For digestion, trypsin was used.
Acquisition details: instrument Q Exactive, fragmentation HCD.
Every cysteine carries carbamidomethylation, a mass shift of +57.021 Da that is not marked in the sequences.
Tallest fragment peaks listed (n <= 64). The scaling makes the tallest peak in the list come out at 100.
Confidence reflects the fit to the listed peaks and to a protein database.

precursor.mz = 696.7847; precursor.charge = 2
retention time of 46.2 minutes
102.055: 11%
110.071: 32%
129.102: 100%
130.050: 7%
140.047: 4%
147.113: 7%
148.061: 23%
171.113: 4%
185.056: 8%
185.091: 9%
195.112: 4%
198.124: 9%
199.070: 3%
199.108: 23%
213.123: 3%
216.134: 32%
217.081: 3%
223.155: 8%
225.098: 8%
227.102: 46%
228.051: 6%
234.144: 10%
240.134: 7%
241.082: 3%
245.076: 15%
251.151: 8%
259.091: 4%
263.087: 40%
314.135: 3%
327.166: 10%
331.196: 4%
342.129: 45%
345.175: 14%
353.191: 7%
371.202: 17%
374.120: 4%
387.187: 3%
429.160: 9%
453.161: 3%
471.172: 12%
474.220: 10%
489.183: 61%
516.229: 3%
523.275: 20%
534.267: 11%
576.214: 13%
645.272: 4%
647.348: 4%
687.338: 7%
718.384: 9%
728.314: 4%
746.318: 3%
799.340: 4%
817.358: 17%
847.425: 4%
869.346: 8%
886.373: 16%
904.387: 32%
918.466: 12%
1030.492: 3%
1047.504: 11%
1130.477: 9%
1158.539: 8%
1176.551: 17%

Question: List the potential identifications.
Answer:
#1 KEEEETASPEDE, very high

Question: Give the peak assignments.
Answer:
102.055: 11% immonium E
110.071: 32% unknown
129.102: 100% unknown
130.050: 7% y1-H2O
140.047: 4% unknown
147.113: 7% unknown
148.061: 23% y1
171.113: 4% unknown
185.056: 8% unknown
185.091: 9% unknown
195.112: 4% unknown
198.124: 9% unknown
199.070: 3% unknown
199.108: 23% unknown
213.123: 3% unknown
216.134: 32% unknown
217.081: 3% unknown
223.155: 8% unknown
225.098: 8% unknown
227.102: 46% unknown
228.051: 6% unknown
234.144: 10% unknown
240.134: 7% b2-H2O
241.082: 3% unknown
245.076: 15% y2-H2O
251.151: 8% unknown
259.091: 4% unknown
263.087: 40% y2
314.135: 3% internal SPE
327.166: 10% unknown
331.196: 4% unknown
342.129: 45% internal PED
345.175: 14% unknown
353.191: 7% unknown
371.202: 17% unknown
374.120: 4% y3-H2O
387.187: 3% b3
429.160: 9% internal SPED
453.161: 3% unknown
471.172: 12% y4-H2O
474.220: 10% unknown
489.183: 61% y4
516.229: 3% b4
523.275: 20% unknown
534.267: 11% unknown
576.214: 13% y5
645.272: 4% b5
647.348: 4% unknown
687.338: 7% unknown
718.384: 9% unknown
728.314: 4% b6-H2O
746.318: 3% b6
799.340: 4% b7-H2O
817.358: 17% b7
847.425: 4% unknown
869.346: 8% unknown
886.373: 16% b8-H2O
904.387: 32% b8
918.466: 12% unknown
1030.492: 3% unknown
1047.504: 11% unknown
1130.477: 9% b10
1158.539: 8% unknown
1176.551: 17% unknown

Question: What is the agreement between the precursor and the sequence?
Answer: From the calculated m/z, 696.7861, an error of -2.0 ppm follows.